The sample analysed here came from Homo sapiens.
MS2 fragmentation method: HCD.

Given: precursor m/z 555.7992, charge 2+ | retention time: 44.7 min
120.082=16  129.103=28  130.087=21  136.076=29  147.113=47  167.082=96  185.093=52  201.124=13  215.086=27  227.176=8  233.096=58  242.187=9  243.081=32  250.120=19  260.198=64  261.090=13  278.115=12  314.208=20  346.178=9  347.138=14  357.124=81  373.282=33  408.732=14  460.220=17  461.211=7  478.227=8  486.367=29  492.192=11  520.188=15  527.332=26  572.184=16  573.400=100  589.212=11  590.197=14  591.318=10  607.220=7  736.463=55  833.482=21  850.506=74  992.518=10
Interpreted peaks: y1 +K (147.113); y2 +L (260.198); y3 +I (373.282); y4 +L (486.367); y5 +S (573.400); y6 +Y (736.463); y7 +N (850.506); b2 +EM (261.090); y1-H2O (129.103); y1-NH3 (130.087); y2-H2O (242.187); y7-NH3 (833.482); b2-H2O (243.081); b3-H2O (357.124); b4-H2O (520.188); b5-H2O (607.220); a2 (233.096); a3 (347.138); int SL (201.124); int LI (227.176); int NY-CO (250.120); int NY (278.115); int SLI (314.208); immonium Y (136.076)
Candidates: {"EMNYSLILK": "99%"}
Modifications: none
Chemical formula: C50H83N11O15S
Theoretical neutral mass: 1109.5791 Da
Backbone bonds with an ion: 7 of 8
Protein match: Glutamate--cysteine ligase catalytic subunit (GCLC, P48506)
Protein positions: 596-604
Measured neutral mass: 1109.584 Da
Order not fixed by the main ion series: E1-M2